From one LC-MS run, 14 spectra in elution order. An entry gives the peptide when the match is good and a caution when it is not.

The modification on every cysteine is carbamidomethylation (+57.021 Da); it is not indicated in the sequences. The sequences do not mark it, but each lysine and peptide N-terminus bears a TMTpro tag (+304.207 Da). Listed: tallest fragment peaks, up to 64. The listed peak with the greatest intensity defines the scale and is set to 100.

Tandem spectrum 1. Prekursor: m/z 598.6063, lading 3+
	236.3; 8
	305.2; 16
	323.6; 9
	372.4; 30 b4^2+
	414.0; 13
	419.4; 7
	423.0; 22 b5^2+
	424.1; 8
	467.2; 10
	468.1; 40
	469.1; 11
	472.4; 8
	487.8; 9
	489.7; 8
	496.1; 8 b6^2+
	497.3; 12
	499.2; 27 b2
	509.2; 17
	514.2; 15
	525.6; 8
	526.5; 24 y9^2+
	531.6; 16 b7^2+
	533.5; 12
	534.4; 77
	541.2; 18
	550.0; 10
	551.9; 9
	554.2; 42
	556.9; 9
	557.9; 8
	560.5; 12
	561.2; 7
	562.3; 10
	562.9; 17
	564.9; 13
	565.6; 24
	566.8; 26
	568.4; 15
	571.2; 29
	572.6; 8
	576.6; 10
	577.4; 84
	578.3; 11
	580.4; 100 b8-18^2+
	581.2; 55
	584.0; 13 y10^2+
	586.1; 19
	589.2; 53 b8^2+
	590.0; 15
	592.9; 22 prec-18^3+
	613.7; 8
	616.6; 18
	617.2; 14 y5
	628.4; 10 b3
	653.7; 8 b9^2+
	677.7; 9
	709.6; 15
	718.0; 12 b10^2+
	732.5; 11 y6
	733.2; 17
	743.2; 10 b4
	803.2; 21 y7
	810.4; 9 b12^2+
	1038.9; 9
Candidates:
* GHEDTM(ox)ADQEANR [99%]
Error: -0.0 ppm

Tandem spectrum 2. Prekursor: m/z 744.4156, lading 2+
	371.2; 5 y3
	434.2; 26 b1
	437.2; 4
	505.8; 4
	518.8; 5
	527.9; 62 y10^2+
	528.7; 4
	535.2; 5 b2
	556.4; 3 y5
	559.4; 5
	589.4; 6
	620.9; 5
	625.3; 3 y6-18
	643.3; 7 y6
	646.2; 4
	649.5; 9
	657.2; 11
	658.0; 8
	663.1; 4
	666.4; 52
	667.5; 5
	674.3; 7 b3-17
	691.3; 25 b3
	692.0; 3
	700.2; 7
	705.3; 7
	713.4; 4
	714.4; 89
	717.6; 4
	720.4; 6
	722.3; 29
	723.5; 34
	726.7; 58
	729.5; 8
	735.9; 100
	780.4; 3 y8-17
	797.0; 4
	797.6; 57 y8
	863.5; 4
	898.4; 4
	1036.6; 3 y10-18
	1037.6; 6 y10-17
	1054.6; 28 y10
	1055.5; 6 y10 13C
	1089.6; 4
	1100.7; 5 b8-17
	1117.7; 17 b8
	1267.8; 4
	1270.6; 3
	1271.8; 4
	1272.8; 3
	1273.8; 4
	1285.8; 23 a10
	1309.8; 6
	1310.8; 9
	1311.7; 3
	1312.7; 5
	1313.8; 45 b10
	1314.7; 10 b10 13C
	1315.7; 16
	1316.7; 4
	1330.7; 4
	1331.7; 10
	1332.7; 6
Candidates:
* ETRPGSGQPVR [99%]
Error: -0.7 ppm

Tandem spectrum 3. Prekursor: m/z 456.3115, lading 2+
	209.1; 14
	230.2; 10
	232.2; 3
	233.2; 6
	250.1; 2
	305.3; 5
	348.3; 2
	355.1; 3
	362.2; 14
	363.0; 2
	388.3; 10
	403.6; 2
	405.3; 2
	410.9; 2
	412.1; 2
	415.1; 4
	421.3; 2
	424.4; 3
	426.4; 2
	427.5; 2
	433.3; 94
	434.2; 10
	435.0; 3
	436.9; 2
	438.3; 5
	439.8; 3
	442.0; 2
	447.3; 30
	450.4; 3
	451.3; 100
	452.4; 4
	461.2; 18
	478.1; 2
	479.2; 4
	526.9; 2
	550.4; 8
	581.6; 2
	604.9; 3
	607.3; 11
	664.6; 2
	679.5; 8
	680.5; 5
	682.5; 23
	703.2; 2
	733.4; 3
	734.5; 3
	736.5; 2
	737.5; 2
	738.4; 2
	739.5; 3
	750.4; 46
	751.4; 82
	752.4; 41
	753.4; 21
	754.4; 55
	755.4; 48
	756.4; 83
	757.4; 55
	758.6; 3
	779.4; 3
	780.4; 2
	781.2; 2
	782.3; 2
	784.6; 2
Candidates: unidentified

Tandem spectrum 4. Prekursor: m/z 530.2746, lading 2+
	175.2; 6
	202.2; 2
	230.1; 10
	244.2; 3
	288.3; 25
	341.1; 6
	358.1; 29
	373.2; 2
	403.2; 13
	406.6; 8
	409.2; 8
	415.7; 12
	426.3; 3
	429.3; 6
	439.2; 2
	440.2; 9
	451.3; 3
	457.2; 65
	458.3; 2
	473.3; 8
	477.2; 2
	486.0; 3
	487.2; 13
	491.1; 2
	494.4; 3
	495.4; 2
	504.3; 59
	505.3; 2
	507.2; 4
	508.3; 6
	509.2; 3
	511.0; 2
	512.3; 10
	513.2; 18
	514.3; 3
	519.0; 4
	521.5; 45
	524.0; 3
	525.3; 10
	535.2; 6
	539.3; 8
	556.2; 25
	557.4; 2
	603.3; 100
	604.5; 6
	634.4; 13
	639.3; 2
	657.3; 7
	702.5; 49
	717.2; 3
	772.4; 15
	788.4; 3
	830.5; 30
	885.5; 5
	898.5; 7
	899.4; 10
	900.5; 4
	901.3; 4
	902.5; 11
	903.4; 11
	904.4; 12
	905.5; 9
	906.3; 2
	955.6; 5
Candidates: no reliable match

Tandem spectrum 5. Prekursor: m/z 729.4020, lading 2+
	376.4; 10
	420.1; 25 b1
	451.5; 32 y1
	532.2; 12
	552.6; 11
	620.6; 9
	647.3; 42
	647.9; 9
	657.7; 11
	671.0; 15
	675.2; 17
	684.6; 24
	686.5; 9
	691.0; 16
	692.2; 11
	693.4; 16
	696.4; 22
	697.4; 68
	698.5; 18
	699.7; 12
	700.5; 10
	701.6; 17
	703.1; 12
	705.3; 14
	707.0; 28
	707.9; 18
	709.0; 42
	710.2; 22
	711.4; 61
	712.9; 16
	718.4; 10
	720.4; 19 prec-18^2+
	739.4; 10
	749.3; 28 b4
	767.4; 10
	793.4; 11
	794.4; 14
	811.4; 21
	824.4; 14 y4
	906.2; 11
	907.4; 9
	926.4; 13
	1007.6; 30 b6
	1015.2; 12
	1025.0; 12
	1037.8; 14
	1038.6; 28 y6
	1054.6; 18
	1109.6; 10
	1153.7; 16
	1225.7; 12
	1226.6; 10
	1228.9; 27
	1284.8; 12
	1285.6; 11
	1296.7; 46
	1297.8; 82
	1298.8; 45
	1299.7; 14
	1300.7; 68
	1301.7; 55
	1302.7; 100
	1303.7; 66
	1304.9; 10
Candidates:
* DLTDEEK [30%]
* anything else [70%]

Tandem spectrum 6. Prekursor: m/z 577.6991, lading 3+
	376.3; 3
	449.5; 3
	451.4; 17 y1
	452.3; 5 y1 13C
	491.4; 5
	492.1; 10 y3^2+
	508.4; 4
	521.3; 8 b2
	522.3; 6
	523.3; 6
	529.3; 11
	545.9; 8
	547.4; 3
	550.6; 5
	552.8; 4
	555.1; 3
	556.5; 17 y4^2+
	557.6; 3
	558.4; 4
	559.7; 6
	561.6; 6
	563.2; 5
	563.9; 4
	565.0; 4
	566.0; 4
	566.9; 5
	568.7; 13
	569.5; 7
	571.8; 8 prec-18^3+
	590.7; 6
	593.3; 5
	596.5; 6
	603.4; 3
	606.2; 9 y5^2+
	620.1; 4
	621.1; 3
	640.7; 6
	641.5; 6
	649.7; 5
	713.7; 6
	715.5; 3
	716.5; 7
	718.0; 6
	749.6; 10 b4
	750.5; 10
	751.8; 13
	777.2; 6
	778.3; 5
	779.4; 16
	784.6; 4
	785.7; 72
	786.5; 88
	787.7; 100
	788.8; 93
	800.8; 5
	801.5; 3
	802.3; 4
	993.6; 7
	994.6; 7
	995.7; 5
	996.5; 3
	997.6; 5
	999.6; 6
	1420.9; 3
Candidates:
* SEVEVKK [90%]
Error: -0.3 ppm

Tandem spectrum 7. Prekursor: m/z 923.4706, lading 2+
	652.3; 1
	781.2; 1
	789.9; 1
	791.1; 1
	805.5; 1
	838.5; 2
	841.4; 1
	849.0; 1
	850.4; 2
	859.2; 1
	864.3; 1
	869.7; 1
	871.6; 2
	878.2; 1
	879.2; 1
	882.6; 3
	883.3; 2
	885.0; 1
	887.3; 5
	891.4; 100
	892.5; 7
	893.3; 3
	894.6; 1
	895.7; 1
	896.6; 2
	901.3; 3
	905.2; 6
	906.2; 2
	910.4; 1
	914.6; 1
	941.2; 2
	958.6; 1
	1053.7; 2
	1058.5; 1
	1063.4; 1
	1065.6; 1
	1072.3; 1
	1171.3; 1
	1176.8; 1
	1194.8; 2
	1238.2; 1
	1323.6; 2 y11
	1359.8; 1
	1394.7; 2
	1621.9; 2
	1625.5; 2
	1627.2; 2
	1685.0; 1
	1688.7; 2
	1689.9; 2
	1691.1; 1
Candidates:
* M(ox)AEESQNTVLTFR [90%]
Error: +0.2 ppm

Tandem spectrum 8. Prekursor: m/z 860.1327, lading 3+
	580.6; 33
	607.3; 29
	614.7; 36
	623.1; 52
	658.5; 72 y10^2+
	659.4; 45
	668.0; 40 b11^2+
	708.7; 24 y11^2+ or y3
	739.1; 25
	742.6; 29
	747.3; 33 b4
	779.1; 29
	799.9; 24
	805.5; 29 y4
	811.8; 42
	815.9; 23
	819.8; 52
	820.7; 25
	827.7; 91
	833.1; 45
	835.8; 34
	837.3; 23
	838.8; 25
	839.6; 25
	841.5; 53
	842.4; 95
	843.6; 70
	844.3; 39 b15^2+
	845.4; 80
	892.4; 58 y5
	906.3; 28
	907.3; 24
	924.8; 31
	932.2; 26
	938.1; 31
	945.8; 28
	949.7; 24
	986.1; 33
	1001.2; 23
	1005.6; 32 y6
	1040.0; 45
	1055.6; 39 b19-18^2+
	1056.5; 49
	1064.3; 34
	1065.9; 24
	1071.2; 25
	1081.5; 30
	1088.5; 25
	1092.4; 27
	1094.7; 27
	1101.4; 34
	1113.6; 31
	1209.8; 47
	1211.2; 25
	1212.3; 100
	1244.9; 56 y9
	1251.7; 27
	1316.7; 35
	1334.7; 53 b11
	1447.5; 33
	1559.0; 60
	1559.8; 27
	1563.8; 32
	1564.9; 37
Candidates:
* TDEPVSGATTAPAALSPQEK [90%]
Error: -0.8 ppm

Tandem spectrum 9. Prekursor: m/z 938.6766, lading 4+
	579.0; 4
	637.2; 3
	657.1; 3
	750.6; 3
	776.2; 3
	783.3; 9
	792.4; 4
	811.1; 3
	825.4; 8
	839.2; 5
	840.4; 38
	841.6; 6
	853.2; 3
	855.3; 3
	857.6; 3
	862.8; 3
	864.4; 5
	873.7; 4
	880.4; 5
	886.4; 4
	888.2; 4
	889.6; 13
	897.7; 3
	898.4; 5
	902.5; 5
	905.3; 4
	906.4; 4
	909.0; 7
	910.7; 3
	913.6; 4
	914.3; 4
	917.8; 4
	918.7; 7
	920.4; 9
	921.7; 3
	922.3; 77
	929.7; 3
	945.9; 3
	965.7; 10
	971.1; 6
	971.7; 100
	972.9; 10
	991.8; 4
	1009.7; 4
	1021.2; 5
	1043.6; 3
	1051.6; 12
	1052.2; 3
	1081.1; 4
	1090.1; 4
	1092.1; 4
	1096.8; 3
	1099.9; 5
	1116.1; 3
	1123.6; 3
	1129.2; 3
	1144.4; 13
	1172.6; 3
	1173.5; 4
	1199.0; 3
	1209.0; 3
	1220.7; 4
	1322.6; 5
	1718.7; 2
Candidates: no confident match

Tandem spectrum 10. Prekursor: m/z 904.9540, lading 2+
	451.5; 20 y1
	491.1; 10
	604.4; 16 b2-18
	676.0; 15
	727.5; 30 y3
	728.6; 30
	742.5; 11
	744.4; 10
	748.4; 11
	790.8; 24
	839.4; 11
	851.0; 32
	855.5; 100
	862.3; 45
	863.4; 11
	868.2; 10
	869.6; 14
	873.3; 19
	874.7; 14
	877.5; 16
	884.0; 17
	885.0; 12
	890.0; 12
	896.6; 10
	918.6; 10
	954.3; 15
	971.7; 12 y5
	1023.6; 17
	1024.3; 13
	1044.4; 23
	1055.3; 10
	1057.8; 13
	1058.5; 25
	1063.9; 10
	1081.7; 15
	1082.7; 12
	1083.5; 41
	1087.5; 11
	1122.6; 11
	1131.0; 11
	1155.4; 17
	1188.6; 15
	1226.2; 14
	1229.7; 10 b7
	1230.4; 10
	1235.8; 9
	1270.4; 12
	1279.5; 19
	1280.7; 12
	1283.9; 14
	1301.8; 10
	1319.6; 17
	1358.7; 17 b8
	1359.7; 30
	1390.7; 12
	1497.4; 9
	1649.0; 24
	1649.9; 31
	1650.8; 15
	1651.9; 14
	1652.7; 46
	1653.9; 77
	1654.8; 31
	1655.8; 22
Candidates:
* WMSEEDFEK [90%]
Error: -0.7 ppm

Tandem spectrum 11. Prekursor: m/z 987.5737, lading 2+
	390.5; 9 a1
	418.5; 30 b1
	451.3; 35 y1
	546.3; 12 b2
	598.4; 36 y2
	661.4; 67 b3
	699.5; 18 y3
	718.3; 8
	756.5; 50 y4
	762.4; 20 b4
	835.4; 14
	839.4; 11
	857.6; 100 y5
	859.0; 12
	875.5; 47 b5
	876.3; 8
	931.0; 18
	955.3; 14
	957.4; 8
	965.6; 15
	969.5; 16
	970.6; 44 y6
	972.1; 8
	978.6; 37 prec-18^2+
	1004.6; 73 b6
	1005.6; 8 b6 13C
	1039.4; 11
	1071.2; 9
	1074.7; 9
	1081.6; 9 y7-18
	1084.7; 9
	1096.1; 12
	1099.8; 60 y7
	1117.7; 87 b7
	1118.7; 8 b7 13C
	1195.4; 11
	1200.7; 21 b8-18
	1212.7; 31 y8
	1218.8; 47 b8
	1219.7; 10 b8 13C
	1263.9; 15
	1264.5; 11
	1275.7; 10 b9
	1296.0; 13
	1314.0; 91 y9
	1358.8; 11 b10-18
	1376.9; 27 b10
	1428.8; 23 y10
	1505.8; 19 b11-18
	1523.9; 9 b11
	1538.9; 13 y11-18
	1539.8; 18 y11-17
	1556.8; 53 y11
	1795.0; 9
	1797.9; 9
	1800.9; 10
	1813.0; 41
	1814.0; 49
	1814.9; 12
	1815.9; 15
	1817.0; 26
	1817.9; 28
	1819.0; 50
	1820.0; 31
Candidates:
* IQDTIEITGTFK [99%]
Error: -0.1 ppm

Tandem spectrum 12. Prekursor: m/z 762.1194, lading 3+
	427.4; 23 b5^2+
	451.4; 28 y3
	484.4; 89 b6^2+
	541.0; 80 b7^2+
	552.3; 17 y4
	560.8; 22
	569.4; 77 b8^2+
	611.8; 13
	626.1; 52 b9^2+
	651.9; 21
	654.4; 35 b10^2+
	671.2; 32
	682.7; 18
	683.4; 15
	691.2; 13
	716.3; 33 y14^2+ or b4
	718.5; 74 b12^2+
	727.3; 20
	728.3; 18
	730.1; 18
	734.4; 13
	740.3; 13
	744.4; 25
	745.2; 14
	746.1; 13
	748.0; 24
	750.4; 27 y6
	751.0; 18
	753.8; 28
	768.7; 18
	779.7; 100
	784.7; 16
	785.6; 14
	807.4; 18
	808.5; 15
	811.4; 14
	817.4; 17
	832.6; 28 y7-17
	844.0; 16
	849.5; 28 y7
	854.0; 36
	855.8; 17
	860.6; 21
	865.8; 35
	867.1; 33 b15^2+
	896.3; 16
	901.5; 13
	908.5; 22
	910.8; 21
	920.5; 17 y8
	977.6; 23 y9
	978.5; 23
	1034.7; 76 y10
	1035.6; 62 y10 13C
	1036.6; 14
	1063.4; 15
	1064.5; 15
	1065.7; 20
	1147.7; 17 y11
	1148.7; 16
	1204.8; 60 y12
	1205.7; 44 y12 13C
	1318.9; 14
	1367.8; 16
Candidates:
* VALQHNLGLGGAVVVTLYR [99%]
Error: -1.1 ppm

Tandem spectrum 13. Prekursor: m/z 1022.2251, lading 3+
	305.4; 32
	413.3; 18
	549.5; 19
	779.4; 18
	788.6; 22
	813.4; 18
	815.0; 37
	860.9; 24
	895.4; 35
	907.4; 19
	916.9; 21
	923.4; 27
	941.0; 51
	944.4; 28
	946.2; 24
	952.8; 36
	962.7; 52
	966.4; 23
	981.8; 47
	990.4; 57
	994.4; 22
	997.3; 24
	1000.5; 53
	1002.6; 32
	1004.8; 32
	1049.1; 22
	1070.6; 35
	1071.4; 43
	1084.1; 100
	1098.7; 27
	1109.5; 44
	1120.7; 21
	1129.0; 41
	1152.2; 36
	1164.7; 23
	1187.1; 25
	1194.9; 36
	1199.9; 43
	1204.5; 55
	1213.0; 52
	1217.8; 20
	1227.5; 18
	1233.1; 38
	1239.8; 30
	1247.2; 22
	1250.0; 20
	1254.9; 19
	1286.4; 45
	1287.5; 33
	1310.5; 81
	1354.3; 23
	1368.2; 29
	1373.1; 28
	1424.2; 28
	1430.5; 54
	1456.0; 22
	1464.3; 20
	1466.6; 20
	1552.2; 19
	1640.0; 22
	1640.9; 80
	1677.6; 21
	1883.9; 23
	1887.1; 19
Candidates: none found

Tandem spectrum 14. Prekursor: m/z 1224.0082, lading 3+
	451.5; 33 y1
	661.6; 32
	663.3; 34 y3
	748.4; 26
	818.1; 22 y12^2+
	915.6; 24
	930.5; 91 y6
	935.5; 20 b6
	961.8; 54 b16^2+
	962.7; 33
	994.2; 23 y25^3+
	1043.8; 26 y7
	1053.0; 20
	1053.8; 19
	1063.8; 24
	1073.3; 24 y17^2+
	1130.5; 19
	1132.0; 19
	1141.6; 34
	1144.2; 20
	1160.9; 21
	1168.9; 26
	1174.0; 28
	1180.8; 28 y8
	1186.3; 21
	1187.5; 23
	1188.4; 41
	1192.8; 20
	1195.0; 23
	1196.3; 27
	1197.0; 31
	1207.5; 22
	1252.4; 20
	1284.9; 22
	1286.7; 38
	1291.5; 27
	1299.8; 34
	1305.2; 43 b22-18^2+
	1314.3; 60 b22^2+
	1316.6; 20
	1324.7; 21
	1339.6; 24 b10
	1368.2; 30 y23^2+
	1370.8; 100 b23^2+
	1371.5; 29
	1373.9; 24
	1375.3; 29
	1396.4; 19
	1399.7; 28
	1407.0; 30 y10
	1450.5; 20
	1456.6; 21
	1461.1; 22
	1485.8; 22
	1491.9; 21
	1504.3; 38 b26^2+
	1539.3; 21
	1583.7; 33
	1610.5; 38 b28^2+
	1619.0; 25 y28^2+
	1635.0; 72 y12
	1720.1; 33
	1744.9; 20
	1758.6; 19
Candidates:
* ESLGEDTGFVGEVLNAIPMLLHIPGLPDK [90%]
Error: +1.2 ppm

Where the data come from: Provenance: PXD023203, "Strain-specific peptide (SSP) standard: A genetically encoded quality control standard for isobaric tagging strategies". The material is from Mus musculus. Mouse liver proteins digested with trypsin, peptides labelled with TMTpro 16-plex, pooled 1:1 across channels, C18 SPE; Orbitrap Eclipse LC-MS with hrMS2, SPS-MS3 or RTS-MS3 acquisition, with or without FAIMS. Experimental condition: material: liver; mixed channels: liver from 8 mouse strains (129S1/SvImJ, A/J, C57BL/6J, CAST/EiJ, NOD/ShiLtJ, NZO/HlLtJ, PWK/PhJ, WSB/EiJ). Peptides were produced with trypsin as the protease. Instrument: Orbitrap Eclipse, CID. Low-resolution MS/MS; allow 0.5 m/z on fragment masses.